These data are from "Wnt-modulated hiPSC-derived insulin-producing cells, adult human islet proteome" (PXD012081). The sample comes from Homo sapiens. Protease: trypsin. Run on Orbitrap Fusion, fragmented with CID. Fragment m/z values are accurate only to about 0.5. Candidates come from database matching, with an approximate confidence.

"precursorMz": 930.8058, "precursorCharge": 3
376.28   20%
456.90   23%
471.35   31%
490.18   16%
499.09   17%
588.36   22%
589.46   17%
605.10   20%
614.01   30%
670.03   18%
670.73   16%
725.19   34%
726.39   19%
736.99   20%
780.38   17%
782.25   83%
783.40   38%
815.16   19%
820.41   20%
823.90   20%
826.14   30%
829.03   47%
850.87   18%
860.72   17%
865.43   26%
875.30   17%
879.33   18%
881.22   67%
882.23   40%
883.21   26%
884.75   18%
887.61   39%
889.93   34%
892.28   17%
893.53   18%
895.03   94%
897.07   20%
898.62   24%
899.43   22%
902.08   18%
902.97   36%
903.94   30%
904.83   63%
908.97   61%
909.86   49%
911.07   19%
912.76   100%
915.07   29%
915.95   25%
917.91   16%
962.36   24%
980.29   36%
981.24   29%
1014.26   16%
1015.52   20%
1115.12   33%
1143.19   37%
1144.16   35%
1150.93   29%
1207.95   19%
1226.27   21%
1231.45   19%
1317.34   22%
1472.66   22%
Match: [+229.1629]-LQPEESTETLDSSYVVGHVLN[+0.9840]SR, leaning, 75%
Observed mass: 2789.396 Da
Fragment annotation:
490.18 → y4
736.99 → b11^2
780.38 → b12^2
823.90 → b13^2
826.14 → b5
1014.26 → b7
1143.19 → b8
1150.93 → b19^2
1207.95 → b20^2
1226.27 → b9-H2O
1231.45 → y11
1472.66 → b11